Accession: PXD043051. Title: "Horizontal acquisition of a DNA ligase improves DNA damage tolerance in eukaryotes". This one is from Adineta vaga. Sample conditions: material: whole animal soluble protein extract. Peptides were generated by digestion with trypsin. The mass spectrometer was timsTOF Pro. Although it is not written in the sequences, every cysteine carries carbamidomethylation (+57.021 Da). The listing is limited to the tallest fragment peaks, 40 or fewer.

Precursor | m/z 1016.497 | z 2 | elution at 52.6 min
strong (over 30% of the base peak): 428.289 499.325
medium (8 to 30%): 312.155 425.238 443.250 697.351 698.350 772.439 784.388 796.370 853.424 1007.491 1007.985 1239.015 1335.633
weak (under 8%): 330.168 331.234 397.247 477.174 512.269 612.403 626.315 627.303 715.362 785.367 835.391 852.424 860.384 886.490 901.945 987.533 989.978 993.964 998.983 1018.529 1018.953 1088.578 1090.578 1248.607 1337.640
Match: unknown
Observed mass: 2030.979 Da